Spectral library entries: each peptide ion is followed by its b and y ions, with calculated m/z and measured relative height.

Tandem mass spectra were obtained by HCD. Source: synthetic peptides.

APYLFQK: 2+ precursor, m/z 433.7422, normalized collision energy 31
(147.113,213) = y1
(169.097,176) = b2
(275.171,89) = y2
(332.160,48) = b3
(349.697,10) = y5^2
(398.224,999) = y6^2
(422.240,226) = y3
(445.245,24) = b4
(535.324,326) = y4
(698.387,520) = y5
(720.372,15) = b6
(795.440,132) = y6

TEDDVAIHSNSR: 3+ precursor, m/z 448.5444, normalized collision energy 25
(175.119,147) = y1
(231.098,241) = b2
(300.646,48) = y5^2
(357.188,37) = y6^2
(392.707,146) = y7^2
(442.241,156) = y8^2
(463.226,110) = y4
(499.754,140) = y9^2
(557.268,999) = y10^2
(600.285,155) = y5
(621.789,236) = y11^2
(713.369,39) = y6
(784.406,48) = y7

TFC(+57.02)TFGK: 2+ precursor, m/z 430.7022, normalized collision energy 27
(147.113,37) = y1
(204.134,112) = y2
(249.123,130) = b2
(306.644,26) = y5^2
(351.203,176) = y3
(380.178,126) = y6^2
(409.154,57) = b3
(452.250,181) = y4
(510.202,3) = b4
(612.281,999) = y5
(759.349,205) = y6

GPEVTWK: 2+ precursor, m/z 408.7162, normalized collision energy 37
(147.113,594) = y1
(155.081,780) = b2
(284.124,241) = b3
(333.192,999) = y2
(380.205,146) = y6^2
(383.193,17) = b4
(434.240,590) = y3
(484.240,9) = b5
(533.308,291) = y4
(662.351,375) = y5
(759.404,4) = y6